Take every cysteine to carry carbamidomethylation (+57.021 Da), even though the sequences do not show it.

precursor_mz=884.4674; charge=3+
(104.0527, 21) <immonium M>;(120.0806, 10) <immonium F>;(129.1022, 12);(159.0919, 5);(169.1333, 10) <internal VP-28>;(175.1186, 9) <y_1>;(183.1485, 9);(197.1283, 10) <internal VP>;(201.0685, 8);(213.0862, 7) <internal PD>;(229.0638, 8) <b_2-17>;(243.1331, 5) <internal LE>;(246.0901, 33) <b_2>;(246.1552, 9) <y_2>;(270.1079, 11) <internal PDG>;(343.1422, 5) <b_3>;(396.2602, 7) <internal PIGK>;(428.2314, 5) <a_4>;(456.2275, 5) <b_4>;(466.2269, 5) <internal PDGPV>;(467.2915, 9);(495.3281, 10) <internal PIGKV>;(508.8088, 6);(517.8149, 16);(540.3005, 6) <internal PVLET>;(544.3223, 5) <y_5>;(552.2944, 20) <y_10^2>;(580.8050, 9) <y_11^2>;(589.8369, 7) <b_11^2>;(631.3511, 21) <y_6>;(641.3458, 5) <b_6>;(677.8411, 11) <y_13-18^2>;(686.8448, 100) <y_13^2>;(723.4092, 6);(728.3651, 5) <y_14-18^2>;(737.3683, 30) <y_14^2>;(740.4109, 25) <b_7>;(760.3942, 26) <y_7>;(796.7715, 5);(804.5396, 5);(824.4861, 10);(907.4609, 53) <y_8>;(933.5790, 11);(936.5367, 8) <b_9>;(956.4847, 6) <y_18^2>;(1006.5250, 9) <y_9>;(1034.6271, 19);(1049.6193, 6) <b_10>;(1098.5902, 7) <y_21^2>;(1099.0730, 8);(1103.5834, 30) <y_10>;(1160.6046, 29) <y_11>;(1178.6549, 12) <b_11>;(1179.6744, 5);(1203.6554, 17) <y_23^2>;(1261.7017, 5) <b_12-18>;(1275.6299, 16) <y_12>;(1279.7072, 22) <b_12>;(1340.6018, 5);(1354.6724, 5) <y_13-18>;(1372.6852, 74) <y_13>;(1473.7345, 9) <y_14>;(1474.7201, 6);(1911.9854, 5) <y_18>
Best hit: MNPIGKVPVLETPDGPVFESNAIAR
Conf.: 99%
Monoisotopic mass: 2650.3789 Da
Mass error: +0.6 ppm
Matched intensity: 84%
Bonds covered: 19 of 24
Measured neutral mass: 2650.380 Da
Order not shown by the fragments: M1-N2, G5-K6, P8-V9, N21-I23

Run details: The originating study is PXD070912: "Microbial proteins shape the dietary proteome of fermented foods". Conditions of this sample: material: tempeh; extract: SDS lysate, S-Trap tryptic peptides. Enzymatic digestion was performed using trypsin. Acquisition: HCD on Orbitrap Exploris 480.